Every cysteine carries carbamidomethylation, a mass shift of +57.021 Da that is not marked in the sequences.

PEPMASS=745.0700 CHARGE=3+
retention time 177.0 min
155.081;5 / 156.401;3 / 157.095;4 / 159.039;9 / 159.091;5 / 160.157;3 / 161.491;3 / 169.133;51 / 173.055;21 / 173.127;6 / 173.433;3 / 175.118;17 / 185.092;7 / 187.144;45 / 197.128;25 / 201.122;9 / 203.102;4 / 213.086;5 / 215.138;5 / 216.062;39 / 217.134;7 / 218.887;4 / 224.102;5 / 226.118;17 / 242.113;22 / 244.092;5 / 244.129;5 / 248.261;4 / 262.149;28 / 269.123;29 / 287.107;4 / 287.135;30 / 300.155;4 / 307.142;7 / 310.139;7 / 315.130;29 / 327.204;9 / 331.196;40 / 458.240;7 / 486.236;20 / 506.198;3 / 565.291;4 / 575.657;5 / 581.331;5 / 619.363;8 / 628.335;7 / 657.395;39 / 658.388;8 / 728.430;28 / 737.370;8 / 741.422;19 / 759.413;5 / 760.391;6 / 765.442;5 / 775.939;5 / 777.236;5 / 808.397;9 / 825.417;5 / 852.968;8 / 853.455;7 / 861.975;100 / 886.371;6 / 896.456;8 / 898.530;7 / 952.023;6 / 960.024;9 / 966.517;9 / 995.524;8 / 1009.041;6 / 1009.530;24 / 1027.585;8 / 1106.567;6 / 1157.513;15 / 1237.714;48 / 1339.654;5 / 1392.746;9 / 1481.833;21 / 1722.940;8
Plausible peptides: {"[Carbamyl]-DGVPVPGSPFPLEAVAPTKPSK": 0.99}
Chemical formula: C102H161N25O31 | Theoretical neutral mass: 2232.1790 Da | Precursor mass error: +4.1 ppm | Bond coverage: 11 of 21 | Source protein: Filamin-A (FLNA, P21333) | Species: Homo sapiens | Measured neutral mass: 2232.188 Da | Residues the ladder does not order: P4-V5, P6-S8, P9-F10, P11-L12, A14-V15, P17-K19, P20-K22
Peak annotations:
155.081 internal-PG
157.095 y(3)-H2O++
159.039 b(1)
169.133 internal-VP-CO
185.092 internal-SP
197.128 internal-VP
216.062 b(2)
224.102 internal-PGS-H2O
242.113 internal-PGS
287.135 a(3)
300.155 internal-EAV
315.130 b(3)
327.204 internal-PTK
331.196 y(3)
486.236 internal-PGSPF
581.331 internal-PLEAVA
619.363 y(12)++
657.395 y(6)
728.430 y(7)
741.422 y(14)++
775.939 y(15)-H2O++
852.968 y(17)-H2O++
853.455 y(17)-NH3++
861.975 y(17)++
898.530 y(9)
960.024 y(19)++
1027.585 y(10)
1237.714 y(12)
1481.833 y(14)
1722.940 y(17)

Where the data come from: Organism of origin: Homo sapiens. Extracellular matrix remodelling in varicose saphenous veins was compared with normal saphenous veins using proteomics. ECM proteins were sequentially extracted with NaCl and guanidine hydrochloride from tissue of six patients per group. Sample conditions: material: saphenous vein tissue; clinical group: normal saphenous vein; extract: 4 M guanidine hydrochloride extract. Fragmented using HCD.